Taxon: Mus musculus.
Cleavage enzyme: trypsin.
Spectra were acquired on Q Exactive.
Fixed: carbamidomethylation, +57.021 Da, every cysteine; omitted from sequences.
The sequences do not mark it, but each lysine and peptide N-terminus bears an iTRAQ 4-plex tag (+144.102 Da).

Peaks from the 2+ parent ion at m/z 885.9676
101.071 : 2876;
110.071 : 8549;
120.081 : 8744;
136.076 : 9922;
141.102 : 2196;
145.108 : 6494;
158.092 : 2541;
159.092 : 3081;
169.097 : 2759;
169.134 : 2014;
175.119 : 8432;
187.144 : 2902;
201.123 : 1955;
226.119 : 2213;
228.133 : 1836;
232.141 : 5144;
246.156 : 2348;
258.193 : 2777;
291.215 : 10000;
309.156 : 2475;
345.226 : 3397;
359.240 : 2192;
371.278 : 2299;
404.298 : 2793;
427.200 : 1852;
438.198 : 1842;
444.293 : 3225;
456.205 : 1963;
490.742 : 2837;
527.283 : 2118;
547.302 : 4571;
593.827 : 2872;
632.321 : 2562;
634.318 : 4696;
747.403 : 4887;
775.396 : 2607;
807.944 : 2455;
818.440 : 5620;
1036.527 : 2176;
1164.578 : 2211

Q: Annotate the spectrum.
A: 175.119 y1+ +R | 547.302 y4+ +QML | 1036.527 y8+ | 1164.578 y9+ +Q | 232.141 b1+ +S | 345.226 b2+ +L | 444.293 b3+ +V | 158.092 y1-NH3+ | 101.071 immonium Q | 120.081 immonium F | 136.076 immonium Y | 145.108 tag ion

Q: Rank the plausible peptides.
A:
* SLVYQLNFDQMLR (0.99)

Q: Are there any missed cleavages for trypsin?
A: Missed sites: 0.

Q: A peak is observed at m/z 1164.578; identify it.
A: The peak at m/z 1164.578 comes from y9+, that is, the last 9 residues (QLNFDQMLR), charge 1+.

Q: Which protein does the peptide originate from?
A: Alpha-1,6-mannosyl-glycoprotein 2-beta-N-acetylglucosaminyltransferase (Mgat2, Q921V5), residues 88 to 100.